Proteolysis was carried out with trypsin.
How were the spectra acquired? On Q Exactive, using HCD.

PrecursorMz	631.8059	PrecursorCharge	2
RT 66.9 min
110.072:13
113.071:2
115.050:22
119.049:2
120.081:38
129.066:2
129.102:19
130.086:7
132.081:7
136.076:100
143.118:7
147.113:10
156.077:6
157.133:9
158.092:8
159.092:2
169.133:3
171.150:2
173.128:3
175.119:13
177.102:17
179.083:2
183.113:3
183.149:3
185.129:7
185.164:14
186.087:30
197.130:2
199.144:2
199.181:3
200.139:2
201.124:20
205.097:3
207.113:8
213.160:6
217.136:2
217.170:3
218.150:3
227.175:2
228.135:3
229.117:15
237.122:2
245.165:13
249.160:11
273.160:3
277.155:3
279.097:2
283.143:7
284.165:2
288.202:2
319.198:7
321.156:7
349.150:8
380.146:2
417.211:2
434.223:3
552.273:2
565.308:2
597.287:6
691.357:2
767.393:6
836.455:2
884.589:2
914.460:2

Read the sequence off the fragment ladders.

The precursor m/z of 631.8059 at charge 2+ translates to a neutral mass of 1261.597 Da.

y-ion ladder, read starting at the C-terminus, from H2O plus a proton (19.018):
y1 147.113: +128.095 = K
y2 218.150: +71.037 = A
y3 319.198: +101.048 = T
y4 434.223: +115.025 = D
y5 597.287: +163.064 = Y
y7 767.393: +170.106 = possibly A + V, or G + L/I
y8 914.460: +147.067 = F
Taking the last y ion from MH+ leaves 348.14 = a gap (residues unknown)

We read the b series from the N-terminus, starting from a proton (1.007):
b(n) 115.050: +114.043 = maybe N, or G + G
b(n) 186.087: +71.037 = A
b(n) 349.150: +163.063 = Y

That gives (114.043 Da)AYF(170.106 Da)YDTAK; these steps do not settle the rest.

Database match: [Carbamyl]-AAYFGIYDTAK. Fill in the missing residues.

The gap of 114.043 is [Carbamyl]-A, calculated 114.043.
The gap of 170.106 is GI, calculated 170.106.
Peptide mass: 1261.598 Da (calculated).

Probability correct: 90%
Peak annotations:
147.11: y1 +K
218.15: y2 +A
319.20: y3 +T
434.22: y4 +D
597.29: y5 +Y
767.39: y7 +GI
914.46: y8 +F
115.05: b1 +[Carbamyl]-A
186.09: b2 +A
349.15: b3 +Y
129.10: y1-H2O
130.09: y1-NH3
200.14: y2-H2O
201.12: y2-NH3
158.09: a2
321.16: a3
177.10: internal FG-CO
205.10: internal FG
249.16: internal IY-CO
277.16: internal IY
279.10: internal YD
380.15: internal YDT
120.08: Imm-F
136.08: Imm-Y